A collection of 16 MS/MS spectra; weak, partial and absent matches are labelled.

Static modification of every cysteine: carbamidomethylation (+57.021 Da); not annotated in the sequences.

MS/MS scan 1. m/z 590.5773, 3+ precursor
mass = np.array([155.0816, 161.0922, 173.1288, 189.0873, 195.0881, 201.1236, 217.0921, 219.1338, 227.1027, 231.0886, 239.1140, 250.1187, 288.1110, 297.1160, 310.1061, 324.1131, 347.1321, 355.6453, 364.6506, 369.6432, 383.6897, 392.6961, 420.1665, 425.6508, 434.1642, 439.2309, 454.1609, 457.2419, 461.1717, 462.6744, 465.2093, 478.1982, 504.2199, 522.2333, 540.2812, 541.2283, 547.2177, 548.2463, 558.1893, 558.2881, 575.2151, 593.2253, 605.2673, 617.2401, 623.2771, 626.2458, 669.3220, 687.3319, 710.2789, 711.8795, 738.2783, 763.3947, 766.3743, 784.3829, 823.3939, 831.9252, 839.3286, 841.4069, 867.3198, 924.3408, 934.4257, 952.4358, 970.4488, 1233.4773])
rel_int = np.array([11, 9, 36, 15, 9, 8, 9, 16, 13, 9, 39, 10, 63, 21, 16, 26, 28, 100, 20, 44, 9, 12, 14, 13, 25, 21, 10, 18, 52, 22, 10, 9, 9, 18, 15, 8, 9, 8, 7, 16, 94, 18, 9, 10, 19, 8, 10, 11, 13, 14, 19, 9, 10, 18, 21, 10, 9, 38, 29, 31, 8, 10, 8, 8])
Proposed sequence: not identified
Measured neutral mass: 1768.710 Da

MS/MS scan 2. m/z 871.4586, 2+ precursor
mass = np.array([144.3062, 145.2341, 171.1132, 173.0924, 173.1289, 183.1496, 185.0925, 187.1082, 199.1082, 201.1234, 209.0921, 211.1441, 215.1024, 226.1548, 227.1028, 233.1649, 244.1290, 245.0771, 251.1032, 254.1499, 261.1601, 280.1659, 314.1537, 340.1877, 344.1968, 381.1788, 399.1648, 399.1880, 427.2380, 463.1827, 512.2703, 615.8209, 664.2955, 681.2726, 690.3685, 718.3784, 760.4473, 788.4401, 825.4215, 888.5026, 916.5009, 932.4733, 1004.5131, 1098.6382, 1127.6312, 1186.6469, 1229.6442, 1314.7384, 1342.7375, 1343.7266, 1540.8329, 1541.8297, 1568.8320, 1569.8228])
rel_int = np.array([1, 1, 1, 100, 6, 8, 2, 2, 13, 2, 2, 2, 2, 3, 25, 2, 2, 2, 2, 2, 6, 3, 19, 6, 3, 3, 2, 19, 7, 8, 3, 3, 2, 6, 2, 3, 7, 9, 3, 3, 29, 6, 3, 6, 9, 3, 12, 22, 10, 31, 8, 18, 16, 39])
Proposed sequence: none found
Measured neutral mass: 1740.903 Da

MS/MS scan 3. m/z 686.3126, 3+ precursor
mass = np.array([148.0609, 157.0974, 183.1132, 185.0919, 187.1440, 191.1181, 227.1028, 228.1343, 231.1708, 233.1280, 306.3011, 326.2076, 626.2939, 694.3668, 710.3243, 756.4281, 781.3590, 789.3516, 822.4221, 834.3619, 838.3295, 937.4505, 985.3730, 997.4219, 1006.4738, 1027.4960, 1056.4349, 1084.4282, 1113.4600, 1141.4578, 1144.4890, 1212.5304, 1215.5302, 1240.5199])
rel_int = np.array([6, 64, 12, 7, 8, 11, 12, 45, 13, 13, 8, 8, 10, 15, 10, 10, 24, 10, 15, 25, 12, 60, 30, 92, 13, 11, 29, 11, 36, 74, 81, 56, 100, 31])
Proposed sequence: no peptide assigned
Measured neutral mass: 2055.916 Da

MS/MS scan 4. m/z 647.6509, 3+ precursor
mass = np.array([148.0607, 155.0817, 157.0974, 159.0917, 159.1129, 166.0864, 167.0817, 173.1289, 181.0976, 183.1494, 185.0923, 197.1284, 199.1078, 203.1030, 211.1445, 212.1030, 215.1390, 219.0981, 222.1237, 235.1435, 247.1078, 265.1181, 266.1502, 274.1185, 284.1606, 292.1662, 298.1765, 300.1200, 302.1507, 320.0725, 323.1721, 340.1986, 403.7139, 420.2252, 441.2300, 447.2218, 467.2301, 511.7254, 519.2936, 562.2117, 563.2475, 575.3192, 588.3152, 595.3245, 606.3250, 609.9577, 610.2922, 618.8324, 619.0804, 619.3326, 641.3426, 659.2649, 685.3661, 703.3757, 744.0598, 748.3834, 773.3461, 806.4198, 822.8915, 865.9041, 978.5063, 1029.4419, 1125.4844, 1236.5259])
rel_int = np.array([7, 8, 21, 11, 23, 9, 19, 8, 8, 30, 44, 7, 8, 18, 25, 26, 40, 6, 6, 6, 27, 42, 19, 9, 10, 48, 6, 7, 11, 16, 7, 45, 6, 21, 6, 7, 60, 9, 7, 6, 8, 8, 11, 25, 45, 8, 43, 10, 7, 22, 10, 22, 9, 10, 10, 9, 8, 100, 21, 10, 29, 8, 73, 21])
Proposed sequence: none found
Measured neutral mass: 1939.931 Da

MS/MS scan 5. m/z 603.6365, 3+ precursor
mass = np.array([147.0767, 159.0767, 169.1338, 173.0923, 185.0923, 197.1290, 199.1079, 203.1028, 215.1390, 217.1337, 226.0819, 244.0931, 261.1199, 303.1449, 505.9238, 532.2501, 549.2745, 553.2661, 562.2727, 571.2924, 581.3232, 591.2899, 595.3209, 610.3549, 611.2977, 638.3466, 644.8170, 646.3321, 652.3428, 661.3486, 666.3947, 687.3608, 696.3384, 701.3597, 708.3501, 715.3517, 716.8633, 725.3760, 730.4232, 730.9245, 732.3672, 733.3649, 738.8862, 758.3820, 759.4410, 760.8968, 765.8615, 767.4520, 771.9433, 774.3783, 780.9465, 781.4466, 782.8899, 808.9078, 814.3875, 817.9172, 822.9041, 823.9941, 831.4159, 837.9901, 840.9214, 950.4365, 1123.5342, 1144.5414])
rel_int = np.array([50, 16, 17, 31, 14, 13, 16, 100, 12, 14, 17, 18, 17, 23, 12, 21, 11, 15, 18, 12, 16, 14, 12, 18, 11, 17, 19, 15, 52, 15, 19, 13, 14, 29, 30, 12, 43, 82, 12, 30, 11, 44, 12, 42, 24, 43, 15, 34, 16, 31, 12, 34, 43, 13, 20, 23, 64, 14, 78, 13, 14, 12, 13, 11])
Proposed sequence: FPDYRAAEVRETLNQ [0.90]
Share of listed intensity explained: 30% | Measured neutral mass: 1807.888 Da | Order taken from the database: Y4-E8, V9-L13
Peak annotations: 725.3760 [y12²⁺], 831.4159 [y14²⁺], 822.9041 [b14-H2O²⁺], 147.0767 [y1], 716.8633 [y12-NH3²⁺], 782.8899 [y13²⁺], 774.3783 [y13-NH3²⁺], 532.2501 [PDYR internal], 244.0931 [y2-NH3], 261.1199 [y2], 217.1337 [a2], 950.4365 [b8]

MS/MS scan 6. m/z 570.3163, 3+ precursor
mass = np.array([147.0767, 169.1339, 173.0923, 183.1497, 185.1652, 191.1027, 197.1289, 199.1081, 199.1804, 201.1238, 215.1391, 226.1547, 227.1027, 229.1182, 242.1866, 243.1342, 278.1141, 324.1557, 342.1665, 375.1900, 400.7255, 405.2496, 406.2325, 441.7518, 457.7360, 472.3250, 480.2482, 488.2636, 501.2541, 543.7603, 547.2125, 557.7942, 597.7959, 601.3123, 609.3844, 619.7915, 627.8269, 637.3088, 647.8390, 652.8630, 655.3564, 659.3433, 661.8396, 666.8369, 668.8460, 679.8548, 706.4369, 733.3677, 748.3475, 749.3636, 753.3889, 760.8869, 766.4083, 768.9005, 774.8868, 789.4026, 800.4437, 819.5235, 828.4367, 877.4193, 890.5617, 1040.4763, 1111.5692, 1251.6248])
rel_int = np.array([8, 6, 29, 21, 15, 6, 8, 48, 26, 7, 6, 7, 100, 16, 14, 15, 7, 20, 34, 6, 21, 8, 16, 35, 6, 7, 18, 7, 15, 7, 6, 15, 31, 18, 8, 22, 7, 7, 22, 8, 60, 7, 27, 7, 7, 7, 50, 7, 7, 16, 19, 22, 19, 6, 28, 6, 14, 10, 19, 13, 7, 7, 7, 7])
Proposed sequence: unassigned
Measured neutral mass: 1707.927 Da

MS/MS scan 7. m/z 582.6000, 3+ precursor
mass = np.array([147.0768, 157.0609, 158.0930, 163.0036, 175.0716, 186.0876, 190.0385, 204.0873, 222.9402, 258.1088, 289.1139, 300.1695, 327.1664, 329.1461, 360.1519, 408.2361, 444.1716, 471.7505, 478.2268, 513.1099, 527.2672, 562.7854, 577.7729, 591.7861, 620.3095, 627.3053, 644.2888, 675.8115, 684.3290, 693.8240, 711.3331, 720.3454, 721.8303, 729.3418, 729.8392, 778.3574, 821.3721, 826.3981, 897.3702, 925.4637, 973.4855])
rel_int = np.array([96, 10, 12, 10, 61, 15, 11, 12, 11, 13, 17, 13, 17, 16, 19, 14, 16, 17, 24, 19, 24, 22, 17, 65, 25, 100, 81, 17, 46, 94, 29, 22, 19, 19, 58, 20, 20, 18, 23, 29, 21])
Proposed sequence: SSNAVYRAPSNHQEAD [0.90]
Share of listed intensity explained: 43% | Measured neutral mass: 1744.778 Da | Order taken from the database: Y6-A8, P9-D16
Peak annotations: 147.0768 [a2], 693.8240 [y12²⁺], 644.2888 [y11²⁺], 175.0716 [b2], 897.3702 [y8], 821.3721 [y15-NH3²⁺], 729.3418 [y13²⁺], 360.1519 [b4], 289.1139 [b3], 444.1716 [y4-H2O], 329.1461 [QEA internal], 186.0876 [NA internal], 258.1088 [QE internal], 158.0930 [NA-CO internal], 157.0609 [b2-H2O]

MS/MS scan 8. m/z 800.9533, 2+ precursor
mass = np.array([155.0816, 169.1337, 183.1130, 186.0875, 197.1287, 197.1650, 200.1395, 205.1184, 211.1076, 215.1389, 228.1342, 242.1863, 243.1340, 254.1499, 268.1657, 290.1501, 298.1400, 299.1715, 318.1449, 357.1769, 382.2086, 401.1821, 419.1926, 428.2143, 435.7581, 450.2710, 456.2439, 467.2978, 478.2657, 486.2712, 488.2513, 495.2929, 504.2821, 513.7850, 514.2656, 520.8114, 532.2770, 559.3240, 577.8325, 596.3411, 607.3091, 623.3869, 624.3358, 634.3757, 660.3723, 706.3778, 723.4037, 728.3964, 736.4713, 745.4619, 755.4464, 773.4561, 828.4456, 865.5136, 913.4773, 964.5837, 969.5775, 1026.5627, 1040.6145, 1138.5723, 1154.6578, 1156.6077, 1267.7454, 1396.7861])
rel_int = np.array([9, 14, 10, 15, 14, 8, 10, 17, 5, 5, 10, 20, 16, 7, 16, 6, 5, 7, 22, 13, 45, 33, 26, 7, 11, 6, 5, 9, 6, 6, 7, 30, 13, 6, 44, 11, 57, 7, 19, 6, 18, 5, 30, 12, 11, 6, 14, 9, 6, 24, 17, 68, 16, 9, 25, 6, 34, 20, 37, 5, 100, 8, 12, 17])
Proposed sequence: no peptide assigned
Measured neutral mass: 1599.892 Da

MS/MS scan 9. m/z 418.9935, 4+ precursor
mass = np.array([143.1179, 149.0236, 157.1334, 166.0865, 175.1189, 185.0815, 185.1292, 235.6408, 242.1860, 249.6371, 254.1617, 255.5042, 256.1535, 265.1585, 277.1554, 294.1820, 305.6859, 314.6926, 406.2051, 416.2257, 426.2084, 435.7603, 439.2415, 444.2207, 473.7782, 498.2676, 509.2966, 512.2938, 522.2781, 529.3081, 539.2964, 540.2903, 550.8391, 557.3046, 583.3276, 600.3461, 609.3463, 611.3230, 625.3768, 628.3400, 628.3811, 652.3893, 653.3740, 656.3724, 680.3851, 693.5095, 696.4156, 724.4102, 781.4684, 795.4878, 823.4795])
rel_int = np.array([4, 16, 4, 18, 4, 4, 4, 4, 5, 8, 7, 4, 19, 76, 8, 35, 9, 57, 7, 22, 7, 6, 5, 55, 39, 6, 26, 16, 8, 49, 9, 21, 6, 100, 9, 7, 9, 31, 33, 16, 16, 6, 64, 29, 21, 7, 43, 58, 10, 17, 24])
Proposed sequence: GTRELVAPRANTLKF [0.99]
Share of listed intensity explained: 48% | Measured neutral mass: 1671.945 Da | Order taken from the database: G1-E4, P8-N11, T12-L13
Peak annotations: 557.3046 [b5], 653.3740 [PRANTL internal], 444.2207 [b4], 529.3081 [a5], 473.7782 [y8²⁺], 294.1820 [y2], 656.3724 [b6], 509.2966 [y9²⁺], 416.2257 [a4], 540.2903 [PRANT internal], 166.0865 [y1], 628.3811 [a6], 583.3276 [b11²⁺], 539.2964 [b5-H2O], 277.1554 [y2-NH3], 426.2084 [b4-H2O], 439.2415 [PRAN internal]

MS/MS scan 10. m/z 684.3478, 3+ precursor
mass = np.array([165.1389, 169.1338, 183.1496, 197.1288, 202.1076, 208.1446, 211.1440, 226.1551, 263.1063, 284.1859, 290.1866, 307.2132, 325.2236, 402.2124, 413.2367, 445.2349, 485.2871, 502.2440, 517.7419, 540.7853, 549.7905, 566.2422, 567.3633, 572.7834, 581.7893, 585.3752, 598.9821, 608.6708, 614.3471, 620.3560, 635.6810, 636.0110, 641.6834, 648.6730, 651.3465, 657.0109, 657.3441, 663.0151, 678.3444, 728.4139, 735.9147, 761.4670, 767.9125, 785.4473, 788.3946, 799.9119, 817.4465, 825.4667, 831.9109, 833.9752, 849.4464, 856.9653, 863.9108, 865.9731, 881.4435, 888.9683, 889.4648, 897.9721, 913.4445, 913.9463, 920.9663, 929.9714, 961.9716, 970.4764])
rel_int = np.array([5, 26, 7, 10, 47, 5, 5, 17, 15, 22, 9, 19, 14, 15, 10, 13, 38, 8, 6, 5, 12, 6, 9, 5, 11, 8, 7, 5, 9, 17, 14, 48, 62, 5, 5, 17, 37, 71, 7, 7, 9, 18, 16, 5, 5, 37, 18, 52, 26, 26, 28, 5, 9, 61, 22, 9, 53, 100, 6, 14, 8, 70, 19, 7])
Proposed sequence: not identified
Measured neutral mass: 2050.022 Da

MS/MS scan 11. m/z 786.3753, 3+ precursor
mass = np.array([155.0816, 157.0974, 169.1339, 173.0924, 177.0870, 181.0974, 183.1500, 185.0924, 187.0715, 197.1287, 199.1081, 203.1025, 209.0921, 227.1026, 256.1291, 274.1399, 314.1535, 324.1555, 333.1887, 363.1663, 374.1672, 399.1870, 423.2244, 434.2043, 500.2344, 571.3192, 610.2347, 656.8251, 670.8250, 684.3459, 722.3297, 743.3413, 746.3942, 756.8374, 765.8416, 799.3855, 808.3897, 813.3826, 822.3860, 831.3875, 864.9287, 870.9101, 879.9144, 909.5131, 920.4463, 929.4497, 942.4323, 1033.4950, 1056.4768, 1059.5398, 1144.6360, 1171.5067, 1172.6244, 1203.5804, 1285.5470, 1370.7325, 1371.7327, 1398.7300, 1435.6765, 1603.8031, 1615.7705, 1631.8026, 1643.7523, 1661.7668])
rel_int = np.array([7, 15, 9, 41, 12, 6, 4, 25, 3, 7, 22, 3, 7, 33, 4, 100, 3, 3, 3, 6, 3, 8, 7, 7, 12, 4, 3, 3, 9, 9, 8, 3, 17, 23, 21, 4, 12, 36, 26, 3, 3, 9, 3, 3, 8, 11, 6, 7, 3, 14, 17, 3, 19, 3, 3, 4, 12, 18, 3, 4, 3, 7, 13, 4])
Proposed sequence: no confident match
Measured neutral mass: 2356.104 Da

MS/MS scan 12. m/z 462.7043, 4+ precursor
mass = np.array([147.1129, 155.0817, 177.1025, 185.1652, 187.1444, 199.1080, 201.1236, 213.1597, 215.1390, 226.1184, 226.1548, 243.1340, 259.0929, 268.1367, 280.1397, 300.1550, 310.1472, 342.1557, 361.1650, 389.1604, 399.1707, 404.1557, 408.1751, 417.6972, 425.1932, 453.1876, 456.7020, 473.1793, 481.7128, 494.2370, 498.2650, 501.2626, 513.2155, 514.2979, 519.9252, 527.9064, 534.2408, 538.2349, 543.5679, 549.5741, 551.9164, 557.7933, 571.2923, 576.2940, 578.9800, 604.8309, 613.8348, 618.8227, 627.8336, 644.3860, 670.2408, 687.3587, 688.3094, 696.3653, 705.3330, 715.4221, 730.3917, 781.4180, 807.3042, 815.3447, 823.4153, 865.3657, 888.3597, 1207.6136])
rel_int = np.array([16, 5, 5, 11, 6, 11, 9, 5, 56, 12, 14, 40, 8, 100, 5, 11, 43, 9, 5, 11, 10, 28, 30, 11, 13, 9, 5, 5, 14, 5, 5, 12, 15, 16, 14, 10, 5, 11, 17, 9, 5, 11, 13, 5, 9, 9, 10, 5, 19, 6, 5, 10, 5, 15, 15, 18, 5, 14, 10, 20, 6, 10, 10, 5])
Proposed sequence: no confident match
Measured neutral mass: 1846.788 Da

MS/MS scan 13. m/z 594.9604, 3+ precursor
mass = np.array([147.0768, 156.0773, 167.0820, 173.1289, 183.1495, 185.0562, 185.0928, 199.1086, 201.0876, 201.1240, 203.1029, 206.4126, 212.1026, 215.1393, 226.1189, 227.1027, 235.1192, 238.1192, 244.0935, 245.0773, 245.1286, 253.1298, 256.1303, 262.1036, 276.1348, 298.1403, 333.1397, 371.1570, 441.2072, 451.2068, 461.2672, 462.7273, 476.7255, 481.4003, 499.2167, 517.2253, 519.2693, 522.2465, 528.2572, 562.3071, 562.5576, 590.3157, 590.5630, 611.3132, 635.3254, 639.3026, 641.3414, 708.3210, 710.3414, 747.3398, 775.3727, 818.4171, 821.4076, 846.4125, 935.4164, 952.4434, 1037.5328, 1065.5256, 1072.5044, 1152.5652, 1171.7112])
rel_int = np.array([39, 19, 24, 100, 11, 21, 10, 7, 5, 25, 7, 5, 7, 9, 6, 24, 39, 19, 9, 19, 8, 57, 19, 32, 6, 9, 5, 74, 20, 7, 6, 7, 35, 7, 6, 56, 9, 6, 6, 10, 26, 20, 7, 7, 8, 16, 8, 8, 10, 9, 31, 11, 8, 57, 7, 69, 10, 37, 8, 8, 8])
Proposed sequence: no confident match
Measured neutral mass: 1781.859 Da

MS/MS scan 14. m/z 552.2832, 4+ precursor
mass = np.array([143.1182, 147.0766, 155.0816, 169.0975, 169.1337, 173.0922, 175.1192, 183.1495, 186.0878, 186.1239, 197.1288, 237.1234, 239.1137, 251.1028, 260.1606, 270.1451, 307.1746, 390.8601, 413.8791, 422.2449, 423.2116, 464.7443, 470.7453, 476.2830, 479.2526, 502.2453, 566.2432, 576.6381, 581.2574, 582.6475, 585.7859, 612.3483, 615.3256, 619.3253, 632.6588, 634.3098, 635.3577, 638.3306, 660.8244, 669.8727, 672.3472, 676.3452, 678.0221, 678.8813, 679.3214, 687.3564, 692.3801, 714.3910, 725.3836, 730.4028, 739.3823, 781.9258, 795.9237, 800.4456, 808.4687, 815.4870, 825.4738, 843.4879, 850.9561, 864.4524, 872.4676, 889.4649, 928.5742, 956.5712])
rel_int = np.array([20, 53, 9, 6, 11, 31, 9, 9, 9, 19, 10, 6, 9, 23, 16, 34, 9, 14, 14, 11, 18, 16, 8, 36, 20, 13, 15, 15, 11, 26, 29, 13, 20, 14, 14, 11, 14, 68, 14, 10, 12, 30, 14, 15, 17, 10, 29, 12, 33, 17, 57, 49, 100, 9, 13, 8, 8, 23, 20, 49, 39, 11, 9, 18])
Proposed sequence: unassigned
Measured neutral mass: 2205.104 Da

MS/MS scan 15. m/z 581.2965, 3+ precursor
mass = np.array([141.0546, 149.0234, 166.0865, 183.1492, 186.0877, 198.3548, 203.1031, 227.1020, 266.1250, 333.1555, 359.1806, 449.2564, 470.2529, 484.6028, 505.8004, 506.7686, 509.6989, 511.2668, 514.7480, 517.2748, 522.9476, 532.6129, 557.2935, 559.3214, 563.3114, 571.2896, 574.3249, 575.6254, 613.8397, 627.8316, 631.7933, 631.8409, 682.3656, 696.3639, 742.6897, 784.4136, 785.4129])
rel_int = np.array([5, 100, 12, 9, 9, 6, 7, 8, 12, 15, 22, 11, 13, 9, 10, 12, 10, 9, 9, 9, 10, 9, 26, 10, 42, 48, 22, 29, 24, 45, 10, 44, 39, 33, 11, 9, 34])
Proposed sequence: SGYATTYRQLLSVEPG [0.90]; else EDRRYNPPIIHQGF [0.05]
Share of listed intensity explained: 33% | Measured neutral mass: 1740.868 Da | Order taken from the database: S1-A4, T6-Q9, S12-E14, P15-G16
Peak annotations, assuming the first: 571.2896 [b10²⁺], 627.8316 [b11²⁺], 631.8409 [y11²⁺], 682.3656 [y12²⁺], 785.4129 [b14²⁺], 575.6254 [prec-NH3³⁺], 514.7480 [b9²⁺]

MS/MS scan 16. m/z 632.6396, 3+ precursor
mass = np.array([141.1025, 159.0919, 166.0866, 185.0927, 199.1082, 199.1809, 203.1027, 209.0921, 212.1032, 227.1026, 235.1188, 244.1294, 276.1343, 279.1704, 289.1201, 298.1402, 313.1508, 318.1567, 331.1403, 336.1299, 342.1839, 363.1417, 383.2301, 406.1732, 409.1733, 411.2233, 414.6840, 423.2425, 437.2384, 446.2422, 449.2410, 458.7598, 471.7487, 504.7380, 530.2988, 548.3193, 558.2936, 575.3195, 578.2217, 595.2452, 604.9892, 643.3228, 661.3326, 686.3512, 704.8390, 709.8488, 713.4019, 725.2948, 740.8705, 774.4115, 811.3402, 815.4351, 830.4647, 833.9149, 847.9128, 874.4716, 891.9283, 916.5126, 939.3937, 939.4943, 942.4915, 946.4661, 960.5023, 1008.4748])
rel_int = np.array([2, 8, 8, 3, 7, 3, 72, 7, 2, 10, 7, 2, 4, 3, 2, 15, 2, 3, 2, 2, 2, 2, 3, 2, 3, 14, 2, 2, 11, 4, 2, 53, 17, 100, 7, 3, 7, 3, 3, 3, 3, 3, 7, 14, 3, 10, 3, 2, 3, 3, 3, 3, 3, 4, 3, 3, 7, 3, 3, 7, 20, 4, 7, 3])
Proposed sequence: unassigned
Measured neutral mass: 1894.897 Da

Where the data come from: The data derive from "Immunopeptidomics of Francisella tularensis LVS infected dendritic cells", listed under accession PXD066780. Protease: none. Measured on Q Exactive.